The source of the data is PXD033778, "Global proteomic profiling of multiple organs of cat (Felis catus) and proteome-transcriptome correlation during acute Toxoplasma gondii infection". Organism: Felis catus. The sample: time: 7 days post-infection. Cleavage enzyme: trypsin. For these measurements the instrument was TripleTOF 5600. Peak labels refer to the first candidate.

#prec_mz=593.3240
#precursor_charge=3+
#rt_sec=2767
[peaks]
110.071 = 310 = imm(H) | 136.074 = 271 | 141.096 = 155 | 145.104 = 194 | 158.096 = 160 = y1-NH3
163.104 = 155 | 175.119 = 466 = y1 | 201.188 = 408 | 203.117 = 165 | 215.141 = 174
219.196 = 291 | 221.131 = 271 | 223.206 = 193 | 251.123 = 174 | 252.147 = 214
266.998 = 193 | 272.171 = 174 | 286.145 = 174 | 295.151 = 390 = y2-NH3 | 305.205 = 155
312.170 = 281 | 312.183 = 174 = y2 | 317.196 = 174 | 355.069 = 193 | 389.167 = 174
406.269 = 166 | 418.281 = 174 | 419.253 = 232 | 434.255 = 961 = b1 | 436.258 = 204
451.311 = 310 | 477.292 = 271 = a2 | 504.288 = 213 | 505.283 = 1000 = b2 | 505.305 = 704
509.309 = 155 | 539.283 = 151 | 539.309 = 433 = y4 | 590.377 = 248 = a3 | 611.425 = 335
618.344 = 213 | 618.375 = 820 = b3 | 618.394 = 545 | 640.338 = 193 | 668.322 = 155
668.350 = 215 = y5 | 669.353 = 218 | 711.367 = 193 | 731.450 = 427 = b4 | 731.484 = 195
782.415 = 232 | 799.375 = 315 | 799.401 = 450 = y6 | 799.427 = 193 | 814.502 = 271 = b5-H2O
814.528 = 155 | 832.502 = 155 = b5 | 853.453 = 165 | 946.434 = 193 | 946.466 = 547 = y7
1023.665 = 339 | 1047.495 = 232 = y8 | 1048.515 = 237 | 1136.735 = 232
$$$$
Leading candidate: (+304.21)-EALLTFMEQVHR 0.99
PTMs: an iTRAQ 8-plex tag on the N-terminus | Theoretical neutral mass: 1776.9499 Da | Matched intensity: 42% | Bonds covered: 10 of 11 | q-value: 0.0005 | From protein: AE binding protein 1 (AEBP1, A0ABI7XDB0) | Protein's organism: Felis catus | Measured neutral mass: 1776.950 Da | Order not fixed by the main ion series: Q9-V10